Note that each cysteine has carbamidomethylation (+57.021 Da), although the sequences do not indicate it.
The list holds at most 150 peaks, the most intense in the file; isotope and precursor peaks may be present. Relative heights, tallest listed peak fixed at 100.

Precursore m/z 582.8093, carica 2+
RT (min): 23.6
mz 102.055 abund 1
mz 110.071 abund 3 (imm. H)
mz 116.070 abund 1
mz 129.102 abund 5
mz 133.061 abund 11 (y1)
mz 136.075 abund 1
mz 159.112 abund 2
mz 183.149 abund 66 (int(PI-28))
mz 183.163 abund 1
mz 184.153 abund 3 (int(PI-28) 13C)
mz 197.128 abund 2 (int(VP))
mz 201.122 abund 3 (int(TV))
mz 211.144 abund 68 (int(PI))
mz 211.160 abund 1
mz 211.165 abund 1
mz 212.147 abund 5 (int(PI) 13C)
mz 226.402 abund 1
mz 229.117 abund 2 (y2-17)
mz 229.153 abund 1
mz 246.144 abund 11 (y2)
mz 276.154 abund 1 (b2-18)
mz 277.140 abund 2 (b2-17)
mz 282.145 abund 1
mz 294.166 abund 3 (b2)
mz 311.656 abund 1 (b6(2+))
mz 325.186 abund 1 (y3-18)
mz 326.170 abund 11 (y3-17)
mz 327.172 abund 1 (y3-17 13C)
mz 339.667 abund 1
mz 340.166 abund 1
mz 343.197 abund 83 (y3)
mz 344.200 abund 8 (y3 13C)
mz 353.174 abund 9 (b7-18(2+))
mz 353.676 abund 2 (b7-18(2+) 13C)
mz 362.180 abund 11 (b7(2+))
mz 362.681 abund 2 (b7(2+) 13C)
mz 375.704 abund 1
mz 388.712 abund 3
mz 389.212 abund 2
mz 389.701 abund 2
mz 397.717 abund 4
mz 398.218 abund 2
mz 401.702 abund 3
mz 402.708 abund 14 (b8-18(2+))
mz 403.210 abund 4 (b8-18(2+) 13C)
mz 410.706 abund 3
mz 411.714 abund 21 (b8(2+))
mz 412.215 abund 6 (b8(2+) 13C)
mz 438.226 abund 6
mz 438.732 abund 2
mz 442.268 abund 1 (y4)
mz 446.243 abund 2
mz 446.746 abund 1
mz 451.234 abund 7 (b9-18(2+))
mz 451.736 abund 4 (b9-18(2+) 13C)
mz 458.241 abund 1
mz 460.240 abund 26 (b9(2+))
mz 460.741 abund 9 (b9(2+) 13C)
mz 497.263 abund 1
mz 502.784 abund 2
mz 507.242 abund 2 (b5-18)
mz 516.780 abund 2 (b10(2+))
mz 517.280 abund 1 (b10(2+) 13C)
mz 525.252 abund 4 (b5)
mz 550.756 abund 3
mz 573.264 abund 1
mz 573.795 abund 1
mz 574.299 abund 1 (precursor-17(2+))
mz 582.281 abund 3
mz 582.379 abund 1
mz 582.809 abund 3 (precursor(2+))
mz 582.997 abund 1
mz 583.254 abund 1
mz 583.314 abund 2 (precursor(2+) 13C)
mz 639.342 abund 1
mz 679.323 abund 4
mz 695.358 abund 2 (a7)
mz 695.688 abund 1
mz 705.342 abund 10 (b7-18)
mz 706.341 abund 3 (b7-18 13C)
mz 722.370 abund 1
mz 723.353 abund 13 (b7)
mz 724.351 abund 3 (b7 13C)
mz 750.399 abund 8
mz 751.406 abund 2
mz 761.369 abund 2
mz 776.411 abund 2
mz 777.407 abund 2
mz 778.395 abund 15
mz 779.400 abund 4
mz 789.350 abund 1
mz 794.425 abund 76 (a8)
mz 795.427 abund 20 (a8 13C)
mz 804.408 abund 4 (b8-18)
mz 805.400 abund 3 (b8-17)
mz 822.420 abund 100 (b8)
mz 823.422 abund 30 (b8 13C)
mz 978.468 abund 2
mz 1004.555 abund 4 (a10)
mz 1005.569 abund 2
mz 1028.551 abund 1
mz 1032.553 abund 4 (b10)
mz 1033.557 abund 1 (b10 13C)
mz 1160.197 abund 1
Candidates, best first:
- HRSGSPTVPIN (almost certain, 99%)
Modified residues: none
Bond coverage: 7 of 10
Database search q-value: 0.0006
Species: Homo sapiens
Measured neutral mass: 1163.604 Da
Stretches of unproven order: H1-R2, S3-S5

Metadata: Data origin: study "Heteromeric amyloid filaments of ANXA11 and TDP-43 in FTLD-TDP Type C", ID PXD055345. Sampled organism(s): Homo sapiens. Conditions of this sample: material: prefrontal cortex, sarkosyl-insoluble filament extract; clinical group: FTLD-TDP type C; extract: sarkosyl-insoluble, chymotrypsin digest; fraction: 2. Digest: chymotrypsin. For these measurements the instrument was Q Exactive Plus and fragmentation was done by HCD.